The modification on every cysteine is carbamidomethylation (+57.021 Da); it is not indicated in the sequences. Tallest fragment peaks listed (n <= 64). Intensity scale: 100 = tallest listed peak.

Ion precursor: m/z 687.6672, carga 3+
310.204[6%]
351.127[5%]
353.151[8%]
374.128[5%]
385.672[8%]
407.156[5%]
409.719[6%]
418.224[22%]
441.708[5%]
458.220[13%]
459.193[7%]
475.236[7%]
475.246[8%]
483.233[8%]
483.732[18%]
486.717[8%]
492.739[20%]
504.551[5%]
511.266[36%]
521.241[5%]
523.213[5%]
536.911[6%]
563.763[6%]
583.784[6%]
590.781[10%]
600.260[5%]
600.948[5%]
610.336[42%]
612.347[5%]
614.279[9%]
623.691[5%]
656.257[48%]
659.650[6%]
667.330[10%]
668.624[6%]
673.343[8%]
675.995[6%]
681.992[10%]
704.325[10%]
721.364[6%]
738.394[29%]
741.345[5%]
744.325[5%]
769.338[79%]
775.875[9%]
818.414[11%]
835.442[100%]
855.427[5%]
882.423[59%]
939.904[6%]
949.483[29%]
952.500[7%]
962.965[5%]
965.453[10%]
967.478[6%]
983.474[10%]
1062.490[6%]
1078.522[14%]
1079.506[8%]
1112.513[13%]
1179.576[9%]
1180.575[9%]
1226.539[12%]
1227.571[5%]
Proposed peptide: HQSTSDLLTENPQVAQHR (almost certain, 99%)
PTMs: none | Elemental formula: C85H137N29O31 | Mass error: -11.5 ppm | Measured neutral mass: 2059.980 Da | Order taken from the database: H1-S3, T4-D6, A15-R18
Annotation:
511.266: y4+
610.336: y5+
738.394: y6+
835.442: y7+
418.224: y7++
949.483: y8+
475.246: y8++
1078.522: y9+
1179.576: y10+
353.151: b3+
656.257: b6+
769.338: b7+
882.423: b8+
441.708: b8++
983.474: b9+
1112.513: b10+
1226.539: b11+
775.875: b14++
721.364: y6-NH3+
818.414: y7-NH3+
409.719: y7-NH3++
523.213: b5-H2O+
965.453: b9-H2O+
483.233: b9-H2O++
483.732: b9-NH3++
741.345: a7+
681.992: prec-NH3+++
458.220: int. LTEN
1180.575: y10+ M+1

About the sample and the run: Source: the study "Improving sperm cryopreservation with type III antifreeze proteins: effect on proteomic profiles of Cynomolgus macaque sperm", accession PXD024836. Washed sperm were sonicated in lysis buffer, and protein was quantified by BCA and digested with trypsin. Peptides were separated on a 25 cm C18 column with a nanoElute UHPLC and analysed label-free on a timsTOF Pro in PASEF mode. The proteins underwent trypsin digestion. Recorded on timsTOF Pro.